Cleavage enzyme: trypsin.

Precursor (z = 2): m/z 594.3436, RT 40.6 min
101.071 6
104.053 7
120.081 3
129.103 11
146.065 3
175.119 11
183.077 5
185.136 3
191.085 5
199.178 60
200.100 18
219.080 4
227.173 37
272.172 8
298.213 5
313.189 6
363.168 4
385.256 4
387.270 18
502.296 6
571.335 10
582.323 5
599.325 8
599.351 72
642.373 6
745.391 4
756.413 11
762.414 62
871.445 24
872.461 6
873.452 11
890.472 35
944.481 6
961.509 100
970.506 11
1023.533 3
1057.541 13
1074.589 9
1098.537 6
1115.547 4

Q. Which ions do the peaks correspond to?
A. 175.119 -> y1 +R | 387.270 -> y3 +VL | 502.296 -> y4 +D | 599.351 -> y5 +P | 762.414 -> y6 +Y | 890.472 -> y7 +Q | 961.509 -> y8 +A | 1074.589 -> y9 +L | 227.173 -> b2 +LL | 298.213 -> b3 +A | 582.323 -> y5-17 | 745.391 -> y6-17 | 872.461 -> y7-18 | 873.452 -> y7-17 | 944.481 -> y8-17 | 199.178 -> a2 | 313.189 -> LAQ internal | 363.168 -> AQY internal | 101.071 -> imm Q

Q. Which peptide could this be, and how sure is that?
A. LLAQYPDVLR (0.99)

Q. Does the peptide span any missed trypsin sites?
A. None.